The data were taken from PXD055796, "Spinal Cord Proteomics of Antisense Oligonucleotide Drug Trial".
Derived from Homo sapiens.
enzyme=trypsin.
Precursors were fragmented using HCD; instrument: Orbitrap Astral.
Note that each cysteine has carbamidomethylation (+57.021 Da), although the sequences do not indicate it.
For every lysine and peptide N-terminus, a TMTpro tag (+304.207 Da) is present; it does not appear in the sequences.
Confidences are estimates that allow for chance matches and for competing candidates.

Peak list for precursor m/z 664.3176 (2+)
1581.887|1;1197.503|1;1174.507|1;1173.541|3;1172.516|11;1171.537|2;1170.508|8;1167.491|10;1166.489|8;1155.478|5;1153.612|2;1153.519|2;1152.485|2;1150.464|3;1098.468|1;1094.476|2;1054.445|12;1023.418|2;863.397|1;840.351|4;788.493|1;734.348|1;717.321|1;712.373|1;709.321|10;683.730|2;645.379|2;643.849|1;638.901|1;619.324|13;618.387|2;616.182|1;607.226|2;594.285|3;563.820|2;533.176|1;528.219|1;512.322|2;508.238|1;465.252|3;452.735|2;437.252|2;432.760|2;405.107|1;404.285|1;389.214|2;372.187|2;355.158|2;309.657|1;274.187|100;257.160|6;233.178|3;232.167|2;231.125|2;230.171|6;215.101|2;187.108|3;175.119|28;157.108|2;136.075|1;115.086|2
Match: CEDMVDVR (0.99)
Molecular formula: C47[13C]7H91N13[15N]2O19S2 | Calculated mass: 1326.6233 Da | Share of listed intensity explained: 65% | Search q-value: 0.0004 | Protein match: SEC14 domain and spectrin repeat-containing protein 1 (SESTD1, Q86VW0) | Position in protein: 482-489 | Species: Homo sapiens | Stretches of unproven order: none
Fragment matches: 157.108 (y1-H2O), 175.119 (y1), 187.108 (int. VD-CO), 215.101 (int. VD), 257.160 (y2-NH3), 274.187 (y2), 372.187 (y3-NH3), 389.214 (y3), 437.252 (a1), 465.252 (b1), 594.285 (b2), 619.324 (y5), 709.321 (b3), 717.321 (y6-NH3), 734.348 (y6), 840.351 (b4), 863.397 (y7), 1054.445 (b6), 1153.519 (b7)